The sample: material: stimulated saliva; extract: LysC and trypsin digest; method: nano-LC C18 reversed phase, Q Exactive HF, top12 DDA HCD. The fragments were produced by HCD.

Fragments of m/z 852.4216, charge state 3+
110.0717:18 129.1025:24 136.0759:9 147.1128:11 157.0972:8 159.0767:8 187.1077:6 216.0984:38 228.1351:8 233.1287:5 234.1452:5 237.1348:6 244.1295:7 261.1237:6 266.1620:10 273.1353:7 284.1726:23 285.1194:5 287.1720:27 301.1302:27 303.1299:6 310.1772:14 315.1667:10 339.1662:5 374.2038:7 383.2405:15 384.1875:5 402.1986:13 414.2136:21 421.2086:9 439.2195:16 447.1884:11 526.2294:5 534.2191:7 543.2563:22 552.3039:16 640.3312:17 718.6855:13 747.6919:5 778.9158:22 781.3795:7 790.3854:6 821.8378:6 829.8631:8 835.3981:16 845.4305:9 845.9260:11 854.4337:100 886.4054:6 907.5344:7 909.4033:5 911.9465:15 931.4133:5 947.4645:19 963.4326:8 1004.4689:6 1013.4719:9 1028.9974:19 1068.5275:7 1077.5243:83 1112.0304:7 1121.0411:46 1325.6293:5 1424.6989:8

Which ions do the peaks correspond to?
{"147.1128": "y1+", "284.1726": "y2+", "383.2405": "y3+", "907.5344": "y9+", "854.4337": "y16++", "911.9465": "y17++", "947.4645": "y18++", "1028.9974": "y19++", "1077.5243": "y20++", "1121.0411": "y21++", "159.0767": "b2+", "216.0984": "b3+", "315.1667": "b4+", "402.1986": "b5+", "129.1025": "y1-H2O+", "266.1620": "y2-H2O+", "845.4305": "y16-H2O++", "845.9260": "y16-NH3++", "1068.5275": "y20-H2O++", "1112.0304": "y21-H2O++", "384.1875": "b5-H2O+", "287.1720": "a4+", "374.2038": "a5+", "157.0972": "internal GV", "187.1077": "internal VS", "233.1287": "internal PY-CO", "237.1348": "internal VH", "244.1295": "internal GVS", "261.1237": "internal PY", "447.1884": "internal PYAD", "110.0717": "Imm-H", "136.0759": "Imm-Y"}

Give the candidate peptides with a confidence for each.
1) TGGVSPYADPNTC(cam)RGDSGGPLIVHK	0.99

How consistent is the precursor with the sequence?
Error +7.6 ppm vs. calculated m/z 852.4151.

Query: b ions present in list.
b2, b3, b4 and b5.

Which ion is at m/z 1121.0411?
Identity of m/z 1121.0411: y21++ - the last 21 residues (SPYADPNTCRGDSGGPLIVHK), charge 2+.